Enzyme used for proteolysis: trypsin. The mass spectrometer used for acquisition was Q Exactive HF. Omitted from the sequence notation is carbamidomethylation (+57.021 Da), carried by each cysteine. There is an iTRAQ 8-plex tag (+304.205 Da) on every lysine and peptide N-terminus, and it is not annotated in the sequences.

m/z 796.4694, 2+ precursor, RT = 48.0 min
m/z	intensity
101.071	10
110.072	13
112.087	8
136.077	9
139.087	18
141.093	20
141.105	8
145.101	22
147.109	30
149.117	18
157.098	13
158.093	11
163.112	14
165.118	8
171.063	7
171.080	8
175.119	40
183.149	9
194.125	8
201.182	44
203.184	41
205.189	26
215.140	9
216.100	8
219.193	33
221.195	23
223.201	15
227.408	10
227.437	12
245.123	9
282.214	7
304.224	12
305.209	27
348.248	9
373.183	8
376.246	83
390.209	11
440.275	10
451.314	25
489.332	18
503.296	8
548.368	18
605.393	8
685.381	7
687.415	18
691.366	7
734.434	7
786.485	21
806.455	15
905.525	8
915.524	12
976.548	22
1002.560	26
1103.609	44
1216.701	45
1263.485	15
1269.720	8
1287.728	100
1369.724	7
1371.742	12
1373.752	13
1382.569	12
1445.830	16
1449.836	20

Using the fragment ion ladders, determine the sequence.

The precursor at m/z 796.4694, charge 2+, has a neutral mass of 1590.924 Da.

y series, read from the C-terminus, beginning at water plus a proton (19.018):
y1 175.119: +156.101 = R
y3 390.209: +215.090 = a mass that would fit N + T, or Q + S
y4 503.296: +113.087 = L/I
y6 687.415: +184.119 = a mass that would fit A + L/I
y7 786.485: +99.070 = V
y8 915.524: +129.039 = E
y9 1002.560: +87.036 = S
y10 1103.609: +101.049 = T
y11 1216.701: +113.092 = L/I
Difference between MH+ and the last y ion: 375.23 = A with the terminal +304.21

In the b series, reading runs from the N-terminus and begins at a proton (1.007):
b1 376.246: +375.239 = A with the terminal +304.21
b2 489.332: +113.086 = L/I
b ion 806.455: +317.123 = a mass that would fit M + W
b ion 905.525: +99.070 = V
b ion 976.548: +71.023 = A

Joining the ladders at b 976.548 and y 503.296: 113.09 = L/I

Result: ALTSEVALL<215.090>R, incomplete where a mass is shown. Mass does not tell L from I, so L stands for either.

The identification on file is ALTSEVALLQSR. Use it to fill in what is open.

215.090 Da is QS, whose residues add up to 215.091.
The peptide's calculated mass is 1590.925 Da.

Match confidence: very high, 99%
Peak labels: 175.119 is y1+ | 390.209 is y3+ | 503.296 is y4+ | 687.415 is y6+ | 786.485 is y7+ | 915.524 is y8+ | 1002.560 is y9+ | 1103.609 is y10+ | 1216.701 is y11+ | 376.246 is b1+ | 489.332 is b2+ | 806.455 is b5+ | 905.525 is b6+ | 976.548 is b7+ | 158.093 is y1-NH3+ | 245.123 is y2-NH3+ | 373.183 is y3-NH3+ | 348.248 is a1+ | 101.071 is imm(Q) | 112.087 is imm(R-NH3)